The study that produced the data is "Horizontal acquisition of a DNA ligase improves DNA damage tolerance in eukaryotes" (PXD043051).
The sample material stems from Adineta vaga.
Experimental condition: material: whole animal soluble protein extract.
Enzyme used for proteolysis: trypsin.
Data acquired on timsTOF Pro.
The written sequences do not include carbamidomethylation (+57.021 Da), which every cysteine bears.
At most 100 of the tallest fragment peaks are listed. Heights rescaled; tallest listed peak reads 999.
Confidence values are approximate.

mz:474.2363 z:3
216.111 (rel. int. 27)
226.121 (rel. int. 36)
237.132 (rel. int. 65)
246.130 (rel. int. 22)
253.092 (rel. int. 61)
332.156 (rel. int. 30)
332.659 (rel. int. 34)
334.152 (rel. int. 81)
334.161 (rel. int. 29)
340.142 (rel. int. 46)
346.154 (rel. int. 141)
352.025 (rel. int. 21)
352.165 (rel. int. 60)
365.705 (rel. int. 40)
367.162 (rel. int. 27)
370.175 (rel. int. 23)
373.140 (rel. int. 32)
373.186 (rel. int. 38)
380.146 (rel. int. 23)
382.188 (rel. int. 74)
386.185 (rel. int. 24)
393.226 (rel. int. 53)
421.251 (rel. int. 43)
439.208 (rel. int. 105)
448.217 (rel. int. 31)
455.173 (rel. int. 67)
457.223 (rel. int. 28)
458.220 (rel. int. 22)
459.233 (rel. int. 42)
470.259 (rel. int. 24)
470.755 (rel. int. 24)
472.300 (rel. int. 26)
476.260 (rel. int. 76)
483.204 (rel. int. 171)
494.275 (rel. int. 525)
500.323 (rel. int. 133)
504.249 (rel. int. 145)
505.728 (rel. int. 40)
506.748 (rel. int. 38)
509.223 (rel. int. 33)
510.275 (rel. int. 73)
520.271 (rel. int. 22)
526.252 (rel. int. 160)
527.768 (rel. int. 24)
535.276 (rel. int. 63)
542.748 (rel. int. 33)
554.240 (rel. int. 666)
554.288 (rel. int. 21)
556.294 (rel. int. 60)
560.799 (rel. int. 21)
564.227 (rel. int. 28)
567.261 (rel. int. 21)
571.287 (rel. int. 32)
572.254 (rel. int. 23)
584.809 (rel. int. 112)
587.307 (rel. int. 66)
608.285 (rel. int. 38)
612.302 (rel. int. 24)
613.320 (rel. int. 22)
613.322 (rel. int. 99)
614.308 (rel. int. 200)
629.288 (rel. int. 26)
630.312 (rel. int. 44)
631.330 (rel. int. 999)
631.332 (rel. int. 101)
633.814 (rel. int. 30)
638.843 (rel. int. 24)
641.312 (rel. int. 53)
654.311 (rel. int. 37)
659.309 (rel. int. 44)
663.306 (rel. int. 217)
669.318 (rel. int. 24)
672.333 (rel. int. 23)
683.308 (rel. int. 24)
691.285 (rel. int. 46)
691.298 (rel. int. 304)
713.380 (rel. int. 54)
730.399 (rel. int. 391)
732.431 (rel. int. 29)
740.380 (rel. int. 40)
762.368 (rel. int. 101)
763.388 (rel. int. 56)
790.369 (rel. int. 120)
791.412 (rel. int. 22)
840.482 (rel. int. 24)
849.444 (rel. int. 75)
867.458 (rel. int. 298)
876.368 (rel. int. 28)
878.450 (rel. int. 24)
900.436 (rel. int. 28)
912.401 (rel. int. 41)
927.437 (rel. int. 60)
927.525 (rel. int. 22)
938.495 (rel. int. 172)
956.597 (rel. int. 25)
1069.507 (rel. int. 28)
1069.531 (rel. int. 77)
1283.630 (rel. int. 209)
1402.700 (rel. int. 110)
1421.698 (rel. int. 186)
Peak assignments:
393.226,y(3)
494.275,y(4)
631.330,y(5)
730.399,y(6)
365.705,y(6) 2+
867.458,y(7)
938.495,y(8)
1069.531,y(9)
535.276,y(9) 2+
584.809,y(10) 2+
1283.630,y(11)
253.092,b(2)
352.165,b(3)
483.204,b(4)
554.240,b(5)
691.298,b(6)
346.154,b(6) 2+
790.369,b(7)
927.437,b(8)
476.260,y(4)-H2O
613.320,y(5)-H2O
614.308,y(5)-NH3
713.380,y(6)-NH3
849.444,y(7)-H2O
633.814,y(11)-NH3 2+
334.152,b(3)-H2O
505.728,b(9)-H2O 2+
663.306,a(6)
386.185,internal HTF
457.223,internal HTFA
Potential peptides:
* HDVMAHVHTFAR | very strong
PTMs: none; Formula: C62H93N21O16S; Explained intensity: 63%; Bonds covered: 9 of 11